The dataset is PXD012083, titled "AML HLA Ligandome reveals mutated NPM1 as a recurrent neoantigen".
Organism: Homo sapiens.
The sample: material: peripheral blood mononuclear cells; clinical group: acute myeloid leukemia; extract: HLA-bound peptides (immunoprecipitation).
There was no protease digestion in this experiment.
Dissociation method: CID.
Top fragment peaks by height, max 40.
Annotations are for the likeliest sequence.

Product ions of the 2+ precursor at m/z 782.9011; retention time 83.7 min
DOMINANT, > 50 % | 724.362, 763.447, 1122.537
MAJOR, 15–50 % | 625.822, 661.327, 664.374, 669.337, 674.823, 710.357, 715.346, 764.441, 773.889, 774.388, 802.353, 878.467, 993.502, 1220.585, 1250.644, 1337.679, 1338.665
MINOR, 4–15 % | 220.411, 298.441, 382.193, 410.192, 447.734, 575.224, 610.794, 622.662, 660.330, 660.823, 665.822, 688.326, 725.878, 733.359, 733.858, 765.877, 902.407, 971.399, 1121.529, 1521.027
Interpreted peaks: y5+ (664.374), y6+ +V (763.447), y7+ +D (878.467), y8+ +D (993.502), y9+ +E (1122.537), y10+ +K (1250.644), y10++ (625.822), y11+ +S (1337.679), y11++ (669.337), y12++ +L (725.878), b7+ (802.353), b11++ (674.823), b12++ +V (724.362), y11-H2O++ (660.330), y11-NH3++ (660.823), b11-H2O++ (665.822), b12-H2O++ (715.346), prec-H2O++ (773.889), prec-NH3++ (774.388)
Rank 1: NLSKEDDVRQYVV (prob. 0.98)
Molecular formula: C67H109N19O24; Theoretical neutral mass: 1563.7893 Da; Error: -1.0 ppm; Explained intensity: 70%; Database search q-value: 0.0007; Observed mass: 1563.788 Da